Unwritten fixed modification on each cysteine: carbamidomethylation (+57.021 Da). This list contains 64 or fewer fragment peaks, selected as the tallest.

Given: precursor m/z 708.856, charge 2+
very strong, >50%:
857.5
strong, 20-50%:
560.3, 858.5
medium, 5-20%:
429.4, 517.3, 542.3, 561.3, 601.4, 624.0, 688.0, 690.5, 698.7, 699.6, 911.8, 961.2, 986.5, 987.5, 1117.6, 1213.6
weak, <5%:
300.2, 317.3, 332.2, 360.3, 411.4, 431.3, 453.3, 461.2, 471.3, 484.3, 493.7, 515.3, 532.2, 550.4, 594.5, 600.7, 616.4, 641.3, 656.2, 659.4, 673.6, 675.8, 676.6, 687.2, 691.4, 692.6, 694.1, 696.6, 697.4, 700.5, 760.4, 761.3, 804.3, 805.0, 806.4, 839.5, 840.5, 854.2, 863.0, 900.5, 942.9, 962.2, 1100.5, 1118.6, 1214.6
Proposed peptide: VAEMEPGSVAEIGK (confidence 99%)
PTMs: none
Elemental formula: C60H101N15O22S
Bonds covered: 9 of 13
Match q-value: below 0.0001
Interpreted peaks: 857.5: y9, 858.5: y9 13C, 560.3: b5, 699.6: parent-H2O++, 986.5: y10, 1117.6: y11, 624.0: y12++, 987.5: y10 13C, 1213.6: b12, 542.3: b5-H2O, 561.3: b5 13C, 517.3: y5, 532.2: a5, 1118.6: y11 13C, 839.5: y9-H2O, 1214.6: b12 13C, 900.5: b9, 431.3: b4, 760.4: y8, 317.3: y3, 616.4: y6

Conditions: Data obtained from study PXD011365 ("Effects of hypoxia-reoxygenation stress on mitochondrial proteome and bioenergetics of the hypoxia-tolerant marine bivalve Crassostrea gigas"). The sample under study is from Magallana gigas. Conditions of this sample: material: gill mitochondria; extract: phosphoprotein-enriched mitochondrial proteins. Enzyme used for proteolysis: trypsin. The fragment scans are low resolution (about ±0.5 m/z).